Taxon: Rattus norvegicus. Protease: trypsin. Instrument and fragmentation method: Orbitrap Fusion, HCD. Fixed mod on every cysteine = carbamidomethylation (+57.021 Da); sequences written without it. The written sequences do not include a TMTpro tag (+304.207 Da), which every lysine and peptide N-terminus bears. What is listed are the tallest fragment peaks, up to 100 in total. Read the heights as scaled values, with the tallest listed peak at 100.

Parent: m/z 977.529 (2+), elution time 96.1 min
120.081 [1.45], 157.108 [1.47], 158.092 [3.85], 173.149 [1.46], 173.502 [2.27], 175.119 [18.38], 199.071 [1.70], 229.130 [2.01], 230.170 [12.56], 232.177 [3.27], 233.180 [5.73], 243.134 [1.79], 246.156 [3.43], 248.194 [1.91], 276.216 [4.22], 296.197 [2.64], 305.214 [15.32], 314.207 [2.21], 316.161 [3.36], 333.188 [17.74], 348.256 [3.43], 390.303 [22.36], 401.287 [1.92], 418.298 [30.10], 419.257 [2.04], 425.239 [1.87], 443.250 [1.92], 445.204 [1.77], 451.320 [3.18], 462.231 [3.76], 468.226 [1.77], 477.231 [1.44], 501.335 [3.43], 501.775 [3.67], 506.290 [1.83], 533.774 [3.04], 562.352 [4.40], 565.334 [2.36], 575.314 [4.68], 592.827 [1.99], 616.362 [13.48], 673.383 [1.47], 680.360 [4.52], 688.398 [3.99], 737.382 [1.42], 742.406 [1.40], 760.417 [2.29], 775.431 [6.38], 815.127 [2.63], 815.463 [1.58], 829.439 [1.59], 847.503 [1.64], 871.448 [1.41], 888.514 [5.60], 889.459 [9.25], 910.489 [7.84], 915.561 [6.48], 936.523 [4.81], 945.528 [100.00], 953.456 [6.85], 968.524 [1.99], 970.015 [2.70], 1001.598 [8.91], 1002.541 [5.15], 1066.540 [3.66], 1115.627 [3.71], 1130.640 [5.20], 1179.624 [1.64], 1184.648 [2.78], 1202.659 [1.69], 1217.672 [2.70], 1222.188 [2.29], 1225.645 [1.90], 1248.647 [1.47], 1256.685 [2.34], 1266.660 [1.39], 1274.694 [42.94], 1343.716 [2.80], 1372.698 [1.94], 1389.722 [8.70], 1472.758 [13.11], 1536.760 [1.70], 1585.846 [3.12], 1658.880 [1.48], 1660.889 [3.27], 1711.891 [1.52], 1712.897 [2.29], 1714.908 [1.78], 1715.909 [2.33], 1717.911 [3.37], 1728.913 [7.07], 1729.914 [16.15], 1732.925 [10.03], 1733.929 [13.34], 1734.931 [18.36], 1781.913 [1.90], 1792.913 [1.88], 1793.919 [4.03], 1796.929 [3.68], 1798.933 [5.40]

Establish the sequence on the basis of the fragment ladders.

The precursor sits at m/z 977.529 with charge 2+, so the neutral mass is 1953.043 Da.

y-ion series, C-terminus onward, starting at 19.018 (water plus a proton):
y1 175.119: +156.101 = R
y2 246.156: +71.037 = A
y3 333.188: +87.032 = S
y4 462.231: +129.043 = E
y5 575.314: +113.083 = L/I
y6 688.398: +113.084 = L/I
y7 775.431: +87.033 = S
y8 888.514: +113.083 = L/I
y9 1001.598: +113.084 = L/I
y10 1130.640: +129.042 = E
y11 1217.672: +87.032 = S
y12 1274.694: +57.022 = G
y13 1389.722: +115.028 = D
y14 1536.760: +147.038 = M(+15.99)
From the last y ion up to MH+: 417.29 = L/I with the terminal +304.21

Stepping through the b ions from the N-terminus, beginning from a proton (1.007):
b1 418.298: +417.291 = L/I with the terminal +304.21
b2 565.334: +147.036 = M(+15.99)
b3 680.360: +115.026 = D
b4 737.382: +57.022 = G
b6 953.456: +216.074 = possibly D + T, or E + S (order not shown)
b7 1066.540: +113.084 = L/I
b8 1179.624: +113.084 = L/I
b9 1266.660: +87.036 = S

With a calculated mass of 1953.041 Da, LM[Oxidation]DGSEILSLLESAR is the matched peptide. The masses do not tell L from I, so that choice is not read from the ladders.

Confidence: very strong
Annotation:
mz,ion
157.108,y1-18
158.092,y1-17
175.119,y1
229.130,y2-17
246.156,y2
296.197,internal-ILS-18
305.214,cleaved tag
314.207,internal-ILS
316.161,y3-17
333.188,y3
390.303,a1
418.298,b1
443.250,internal-SEIL
445.204,y4-17
462.231,y4
501.335,b2-64
565.334,b2
575.314,y5
616.362,b3-64
673.383,b4-64
680.360,b3
688.398,y6
737.382,b4
760.417,b5-64
775.431,y7
888.514,y8
889.459,b6-64
945.528,prec-64^2+
953.456,b6
968.524,prec-18^2+
1001.598,y9
1002.541,b7-64
1066.540,b7
1115.627,b8-64
1130.640,y10
1179.624,b8
1202.659,b9-64
1217.672,y11
1248.647,b9-18
1256.685,y12-18
1266.660,b9
1274.694,y12
1372.698,y13-17
1389.722,y13
1472.758,y14-64
1536.760,y14